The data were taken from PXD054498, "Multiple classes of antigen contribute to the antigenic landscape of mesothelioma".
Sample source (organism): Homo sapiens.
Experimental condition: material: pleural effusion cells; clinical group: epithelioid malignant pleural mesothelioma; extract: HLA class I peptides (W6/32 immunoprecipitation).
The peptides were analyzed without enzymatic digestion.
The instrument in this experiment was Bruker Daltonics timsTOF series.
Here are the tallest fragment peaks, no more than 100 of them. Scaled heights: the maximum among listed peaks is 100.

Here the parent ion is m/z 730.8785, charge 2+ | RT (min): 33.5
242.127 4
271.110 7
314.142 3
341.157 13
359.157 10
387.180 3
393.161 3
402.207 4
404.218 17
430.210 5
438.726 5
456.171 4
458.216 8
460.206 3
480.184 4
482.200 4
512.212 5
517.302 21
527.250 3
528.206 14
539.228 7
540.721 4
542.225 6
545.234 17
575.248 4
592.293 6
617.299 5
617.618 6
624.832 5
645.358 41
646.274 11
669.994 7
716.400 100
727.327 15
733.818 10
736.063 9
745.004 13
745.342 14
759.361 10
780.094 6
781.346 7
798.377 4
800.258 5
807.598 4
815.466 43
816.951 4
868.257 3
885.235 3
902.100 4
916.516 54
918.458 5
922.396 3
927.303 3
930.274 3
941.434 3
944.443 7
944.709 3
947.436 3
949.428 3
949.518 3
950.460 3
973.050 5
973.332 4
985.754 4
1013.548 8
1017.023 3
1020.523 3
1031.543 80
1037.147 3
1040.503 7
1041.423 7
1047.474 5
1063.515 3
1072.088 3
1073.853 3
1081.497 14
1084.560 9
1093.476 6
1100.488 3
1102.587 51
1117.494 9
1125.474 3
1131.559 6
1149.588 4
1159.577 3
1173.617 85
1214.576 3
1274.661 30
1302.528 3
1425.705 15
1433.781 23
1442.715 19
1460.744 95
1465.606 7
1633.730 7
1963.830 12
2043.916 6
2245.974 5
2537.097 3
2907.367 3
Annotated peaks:
- y_6, 716.400
- precursor, 1460.744
- y_11, 1173.617
- y_9, 1031.543
- y_8, 916.516
- y_10, 1102.587
- y_7, 815.466
- y_5, 645.358
- y_12, 1274.661
- y_4, 517.302
- y_3, 404.218
- b_5, 545.234
- b_7-H2O, 727.327
- b_7, 745.342
- b_3-H2O, 341.157
- b_6, 646.274
- internal TAAD, 359.157
- y_10-H2O, 1084.560
- y_9-H2O, 1013.548
- b_10-NH3, 1040.503
- b_9, 944.443
- b_4, 430.210
- b_8-H2O, 798.377
- a_4, 402.207
- internal ADTV, 387.180
Assignment: WTAADTVAQITQR
Certainty: 99%
Molecular formula: C63H101N19O21 | Precursor error: +0.3 ppm | Explained intensity: 64% | Bond coverage: 10 of 12 | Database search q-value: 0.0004 | Source protein: HLA class I histocompatibility antigen, alpha chain F (HLA-F, P30511) | Species: Homo sapiens